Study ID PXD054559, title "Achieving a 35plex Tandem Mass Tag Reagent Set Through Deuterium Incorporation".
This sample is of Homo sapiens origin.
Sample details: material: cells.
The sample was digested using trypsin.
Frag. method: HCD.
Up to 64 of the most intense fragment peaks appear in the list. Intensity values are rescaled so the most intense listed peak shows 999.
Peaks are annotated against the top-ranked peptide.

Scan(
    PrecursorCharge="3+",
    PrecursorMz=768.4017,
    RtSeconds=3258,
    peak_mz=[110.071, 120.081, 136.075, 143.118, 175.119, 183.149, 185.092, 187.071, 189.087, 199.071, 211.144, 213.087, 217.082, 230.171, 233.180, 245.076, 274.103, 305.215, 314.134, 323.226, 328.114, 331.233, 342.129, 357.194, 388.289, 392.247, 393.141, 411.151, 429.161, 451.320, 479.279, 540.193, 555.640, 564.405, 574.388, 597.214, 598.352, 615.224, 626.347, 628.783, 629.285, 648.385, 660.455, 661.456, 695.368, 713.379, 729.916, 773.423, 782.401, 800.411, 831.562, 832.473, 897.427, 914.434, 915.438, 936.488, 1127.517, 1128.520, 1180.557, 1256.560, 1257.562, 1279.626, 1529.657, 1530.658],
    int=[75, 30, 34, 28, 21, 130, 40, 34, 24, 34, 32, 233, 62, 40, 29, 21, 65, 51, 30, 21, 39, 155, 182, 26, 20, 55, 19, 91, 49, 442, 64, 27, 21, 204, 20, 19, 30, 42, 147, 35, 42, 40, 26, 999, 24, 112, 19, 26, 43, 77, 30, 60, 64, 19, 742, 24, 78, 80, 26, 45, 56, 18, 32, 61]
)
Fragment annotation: 451.320 is y1 +K(+304.21); 564.405 is y2 +L; 661.456 is y3 +P; 331.233 is y3^2+; 831.562 is y5 +GI; 392.247 is b1 +(+304.21)-S; 479.279 is b2 +S; 626.347 is b3 +F; 713.379 is b4 +S; 800.411 is b5 +S; 915.438 is b6 +D; 1127.517 is b8 +PD; 1256.560 is b9 +E; 1529.657 is b12 +SEG; 695.368 is b4-H2O; 782.401 is b5-H2O; 897.427 is b6-H2O; 598.352 is a3; 183.149 is int. IP-CO; 185.092 is int. DP-CO; 187.071 is int. EG; 189.087 is int. ES-CO; 199.071 is int. ES-H2O; 211.144 is int. IP; 213.087 is int. DP; 217.082 is int. ES; 245.076 is int. DE; 274.103 is int. SEG; 328.114 is int. DPD; 342.129 is int. PDE; 429.161 is int. PDES; 615.224 is int. PDESEG; 120.081 is immonium F; 305.215 is intact tag; 1128.520 is b8 isotope; 1257.562 is b9 isotope
Potential peptides:
1. (+304.21)-SSFSSDPDESEGIPLK(+304.21) | 99%
Calculated mass: 2302.1826 Da
Precursor error: +0.3 ppm
Explained intensity: 83%
Bond coverage: 13 of 15
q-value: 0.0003
Protein match: Isoform Short of Proliferation marker protein Ki-67 (MKI67, P46013-2)
Location: 127-142
Precursor neutral mass: 2302.183 Da